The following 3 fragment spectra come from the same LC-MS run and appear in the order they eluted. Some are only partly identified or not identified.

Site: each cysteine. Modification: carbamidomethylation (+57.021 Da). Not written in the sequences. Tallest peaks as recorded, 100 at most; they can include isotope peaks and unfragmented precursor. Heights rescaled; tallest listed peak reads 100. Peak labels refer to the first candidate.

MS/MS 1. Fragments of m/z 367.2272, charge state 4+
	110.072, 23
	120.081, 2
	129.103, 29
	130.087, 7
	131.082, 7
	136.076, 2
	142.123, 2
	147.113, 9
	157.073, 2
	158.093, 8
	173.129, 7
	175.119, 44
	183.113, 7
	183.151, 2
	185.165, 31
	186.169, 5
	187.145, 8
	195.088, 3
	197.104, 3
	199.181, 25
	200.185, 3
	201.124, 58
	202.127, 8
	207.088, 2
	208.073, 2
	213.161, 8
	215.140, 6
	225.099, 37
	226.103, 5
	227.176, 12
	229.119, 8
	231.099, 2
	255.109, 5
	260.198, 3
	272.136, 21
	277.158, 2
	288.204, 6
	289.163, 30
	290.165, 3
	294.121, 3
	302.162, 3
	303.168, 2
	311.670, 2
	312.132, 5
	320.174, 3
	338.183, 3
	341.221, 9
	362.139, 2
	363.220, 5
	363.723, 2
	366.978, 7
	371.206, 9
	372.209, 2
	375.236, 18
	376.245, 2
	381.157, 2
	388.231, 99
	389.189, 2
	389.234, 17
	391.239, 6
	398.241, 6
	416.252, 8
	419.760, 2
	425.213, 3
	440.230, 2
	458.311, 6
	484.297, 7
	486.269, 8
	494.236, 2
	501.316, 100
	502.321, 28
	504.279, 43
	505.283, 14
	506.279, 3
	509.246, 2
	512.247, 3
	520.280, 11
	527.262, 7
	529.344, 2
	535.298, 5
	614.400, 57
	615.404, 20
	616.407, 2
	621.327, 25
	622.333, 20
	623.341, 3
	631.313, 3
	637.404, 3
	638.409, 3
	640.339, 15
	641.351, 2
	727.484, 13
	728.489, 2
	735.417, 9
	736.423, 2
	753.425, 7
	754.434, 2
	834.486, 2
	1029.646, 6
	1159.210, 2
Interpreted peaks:
175.119,y1 +R
289.163,y2 +N
388.231,y3 +V
501.316,y4 +I
614.400,y5 +I
727.484,y6 +I
1029.646,y9 +SSK
213.161,b2 +VL
158.093,y1-NH3
272.136,y2-NH3
371.206,y3-NH3
506.279,b5-H2O
834.486,b8-H2O
185.165,a2
173.129,int. LS-CO
183.113,int. LS-H2O
197.104,int. SH-CO
199.181,int. II-CO
201.124,int. LS
207.088,int. SH-H2O
225.099,int. SH
227.176,int. II
294.121,int. SHS-H2O
303.168,int. SSK
312.132,int. SHS
320.174,int. LSH-H2O
338.183,int. LSH
416.252,int. SSKI
425.213,int. LSHS
440.230,int. HSSK
110.072,H immonium
186.169,a2 iso1
200.185,int. II-CO iso1
202.127,int. LS iso1
226.103,int. SH iso1
290.165,y2 iso1
372.209,y3-NH3 iso1
389.234,y3 iso1
502.321,y4 iso1
615.404,y5 iso1
616.407,y5 iso2
728.489,y6 iso1
Top candidate: VLSHSSKIIIVNR, 99%
Monoisotopic mass: 1464.8776 Da
Cleavages seen: 8 of 12
Protein match: 2-hydroxyacyl-CoA lyase 2 (ILVBL, A1L0T0)

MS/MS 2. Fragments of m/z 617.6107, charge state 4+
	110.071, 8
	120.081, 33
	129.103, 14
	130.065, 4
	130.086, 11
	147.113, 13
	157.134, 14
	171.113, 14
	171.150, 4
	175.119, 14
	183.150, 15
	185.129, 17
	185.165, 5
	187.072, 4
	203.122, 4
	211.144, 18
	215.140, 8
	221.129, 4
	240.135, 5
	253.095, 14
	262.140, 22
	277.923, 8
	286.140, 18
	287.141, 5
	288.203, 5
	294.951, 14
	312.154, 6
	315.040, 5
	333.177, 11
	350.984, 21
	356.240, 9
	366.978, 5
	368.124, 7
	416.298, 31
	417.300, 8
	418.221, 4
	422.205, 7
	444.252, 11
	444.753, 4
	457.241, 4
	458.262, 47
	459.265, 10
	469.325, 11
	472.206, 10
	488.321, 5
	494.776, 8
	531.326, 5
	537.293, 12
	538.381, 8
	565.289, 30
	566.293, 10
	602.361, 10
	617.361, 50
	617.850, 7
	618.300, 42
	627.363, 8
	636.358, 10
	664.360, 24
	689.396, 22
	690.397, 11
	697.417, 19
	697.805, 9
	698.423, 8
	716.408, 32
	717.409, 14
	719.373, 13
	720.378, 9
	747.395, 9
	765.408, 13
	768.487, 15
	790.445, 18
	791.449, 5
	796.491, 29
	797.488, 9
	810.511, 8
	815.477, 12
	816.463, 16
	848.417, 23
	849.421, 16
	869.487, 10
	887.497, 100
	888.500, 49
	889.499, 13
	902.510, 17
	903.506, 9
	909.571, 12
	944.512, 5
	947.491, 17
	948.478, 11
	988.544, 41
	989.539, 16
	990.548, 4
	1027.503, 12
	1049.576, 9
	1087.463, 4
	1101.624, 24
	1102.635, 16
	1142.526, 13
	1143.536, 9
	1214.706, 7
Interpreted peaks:
175.119,y1 +R
288.203,y2 +L
416.298,y3 +K
531.326,y4 +D
602.361,y5 +A
689.396,y6 +S
790.445,y7 +T
887.497,y8 +P
444.252,y8++
988.544,y9 +T
494.776,y9++
1101.624,y10 +L
1214.706,y11 +L
356.240,b3 +AKR
697.417,b6 +PLM
796.491,b7 +V
909.571,b8 +L
869.487,y8-H2O
768.487,a7
617.361,prec++++
286.140,int. PTS
472.206,int. PTSAD
287.141,int. PTS iso1
417.300,y3 iso1
444.753,y8++ iso1
690.397,y6 iso1
698.423,b6 iso1
791.449,y7 iso1
797.488,b7 iso1
888.500,y8 iso1
889.499,y8 iso2
989.539,y9 iso1
990.548,y9 iso2
1102.635,y10 iso1
Top candidate: AKRPLMVLGSQALLTPTSADKLR picked at isotope +1, 65% / AKRPLMVLGSQ[Deamidated]ALLTPTSADKLR, 25%
The extra dalton could be deamidation or an isotope peak.
Protein match: 2-hydroxyacyl-CoA lyase 2 (ILVBL, A1L0T0)

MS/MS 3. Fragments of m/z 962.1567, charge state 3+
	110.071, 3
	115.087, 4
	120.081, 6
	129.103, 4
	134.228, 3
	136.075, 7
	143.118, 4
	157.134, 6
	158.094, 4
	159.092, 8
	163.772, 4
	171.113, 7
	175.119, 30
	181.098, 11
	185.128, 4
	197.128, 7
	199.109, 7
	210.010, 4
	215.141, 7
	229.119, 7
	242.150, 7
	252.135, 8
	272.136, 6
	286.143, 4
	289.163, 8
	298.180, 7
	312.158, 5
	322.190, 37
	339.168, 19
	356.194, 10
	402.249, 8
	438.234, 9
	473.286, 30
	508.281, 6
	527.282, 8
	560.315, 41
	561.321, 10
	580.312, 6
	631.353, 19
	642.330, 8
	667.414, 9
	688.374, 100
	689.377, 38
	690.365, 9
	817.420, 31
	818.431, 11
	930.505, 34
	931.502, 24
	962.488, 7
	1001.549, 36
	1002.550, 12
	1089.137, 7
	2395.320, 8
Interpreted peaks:
175.119,y1 +R
289.163,y2 +N
402.249,y3 +L
473.286,y4 +A
560.315,y5 +S
631.353,y6 +A
688.374,y7 +G
817.420,y8 +E
930.505,y9 +I
1001.549,y10 +A
229.119,b2 +LD
642.330,b5 +LWN
158.094,y1-NH3
272.136,y2-NH3
143.118,int. VA-CO
157.134,int. AI-CO
171.113,int. VA
181.098,int. PT-H2O
185.128,int. AI
197.128,int. VP
199.109,int. PT
298.180,int. VPT
527.282,int. PTASVA
159.092,W immonium
561.321,y5 iso1
689.377,y7 iso1
818.431,y8 iso1
931.502,y9 iso1
1002.550,y10 iso1
Top candidate: LDLWNLNNDTEVPTASVAIEGASALNR picked at isotope +1, 90%
Monoisotopic mass: 2882.4410 Da
Cleavages seen: 12 of 26
Protein match: Cytoplasmic dynein 1 intermediate chain 1 (DYNC1I1, O14576)

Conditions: Species of origin: Homo sapiens. Proteolysis: trypsin. For these spectra the fragmentation method was HCD.